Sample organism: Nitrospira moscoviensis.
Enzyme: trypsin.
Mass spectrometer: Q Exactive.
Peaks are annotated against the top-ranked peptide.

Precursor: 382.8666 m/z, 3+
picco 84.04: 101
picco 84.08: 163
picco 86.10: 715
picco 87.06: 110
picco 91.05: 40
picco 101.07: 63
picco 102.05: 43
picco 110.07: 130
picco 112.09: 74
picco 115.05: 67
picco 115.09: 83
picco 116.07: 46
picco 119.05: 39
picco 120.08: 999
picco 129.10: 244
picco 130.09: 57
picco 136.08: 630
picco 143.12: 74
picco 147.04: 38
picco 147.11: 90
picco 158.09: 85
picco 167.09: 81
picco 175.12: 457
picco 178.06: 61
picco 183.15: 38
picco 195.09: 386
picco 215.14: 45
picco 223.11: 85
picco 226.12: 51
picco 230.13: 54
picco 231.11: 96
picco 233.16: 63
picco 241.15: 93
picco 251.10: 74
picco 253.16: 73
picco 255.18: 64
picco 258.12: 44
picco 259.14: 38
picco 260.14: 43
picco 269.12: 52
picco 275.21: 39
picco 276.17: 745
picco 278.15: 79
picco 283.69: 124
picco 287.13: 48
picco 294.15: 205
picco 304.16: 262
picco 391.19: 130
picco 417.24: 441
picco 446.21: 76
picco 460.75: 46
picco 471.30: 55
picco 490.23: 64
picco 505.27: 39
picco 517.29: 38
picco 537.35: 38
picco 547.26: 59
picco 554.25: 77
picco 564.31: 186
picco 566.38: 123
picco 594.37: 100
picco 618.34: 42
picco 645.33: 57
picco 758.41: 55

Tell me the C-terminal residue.
Arginine, symbol R.

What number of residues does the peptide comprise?
10 residues in total.

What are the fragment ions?
y(1) +R 175.12 | y(2) +E 304.16 | y(3) +L 417.24 | y(4) +F 564.31 | b(2) +GH 195.09 | b(3) +V 294.15 | y(1)-NH3 158.09 | y(2)-NH3 287.13 | a(2) 167.09 | imm(E-H2O) 84.04 | imm(L/I) 86.10 | imm(E) 102.05 | imm(H) 110.07 | imm(R-NH3) 112.09 | imm(F) 120.08

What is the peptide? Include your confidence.
* GHVSTTFLER, probability 99%